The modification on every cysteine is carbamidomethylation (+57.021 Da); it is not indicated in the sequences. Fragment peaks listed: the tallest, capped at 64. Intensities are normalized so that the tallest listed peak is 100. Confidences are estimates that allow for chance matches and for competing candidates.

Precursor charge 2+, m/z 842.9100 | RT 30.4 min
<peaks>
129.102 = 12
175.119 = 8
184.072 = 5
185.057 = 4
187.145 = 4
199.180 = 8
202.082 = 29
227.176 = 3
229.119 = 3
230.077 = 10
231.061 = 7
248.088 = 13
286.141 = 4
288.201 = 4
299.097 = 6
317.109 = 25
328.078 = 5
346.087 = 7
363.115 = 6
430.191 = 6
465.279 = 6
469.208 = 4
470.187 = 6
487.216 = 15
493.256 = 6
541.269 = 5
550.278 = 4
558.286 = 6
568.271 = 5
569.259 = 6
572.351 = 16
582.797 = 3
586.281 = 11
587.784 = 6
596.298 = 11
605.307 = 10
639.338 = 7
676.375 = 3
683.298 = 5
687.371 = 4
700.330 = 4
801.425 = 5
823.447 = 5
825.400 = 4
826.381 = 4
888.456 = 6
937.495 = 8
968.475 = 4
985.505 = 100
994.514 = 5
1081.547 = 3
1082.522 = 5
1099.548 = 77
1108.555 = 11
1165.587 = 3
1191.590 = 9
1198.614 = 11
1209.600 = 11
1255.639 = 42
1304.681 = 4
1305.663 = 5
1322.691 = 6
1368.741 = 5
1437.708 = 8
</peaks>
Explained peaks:
ion	m/z
y9	985.505
y10	1099.548
y12	1255.639
b2	202.082
b3	317.109
y5	572.351
b5	487.216
b6	586.281
y11	1198.614
internal ND	230.077
y1	175.119
internal II-CO	199.180
y9++	493.256
b4	430.191
y8	888.456
b3-H2O	299.097
b6-NH3	569.259
b5-NH3	470.187
a6	558.286
y10-NH3	1082.522
b6-H2O	568.271
y7	801.425
y10-H2O++	541.269
b2-H2O	184.072
b7-NH3	683.298
y9-NH3	968.475
y2	288.201
y6	687.371
b2-NH3	185.057
y10++	550.278
b7	700.330
b5-H2O	469.208
internal DLG	286.141
internal DL	229.119
internal II	227.176
y10-H2O	1081.547
Putative peptide: NSDLGVNPSNDGNIIR [very likely]
Mods: none
Chemical formula: C68H113N23O27
Precursor mass error: -7.2 ppm
Matched intensity: 72%
Observed mass: 1683.805 Da

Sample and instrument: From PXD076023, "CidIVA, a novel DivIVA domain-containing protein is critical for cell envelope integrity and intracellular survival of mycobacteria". Recorded for this sample: organism: Mycobacterium smegmatis; material: cell lysate immunoprecipitate; treatment: anti-FLAG pull-down; time: 12 h growth. Peptides were produced with trypsin as the protease. Acquired on orbitrap with HCD.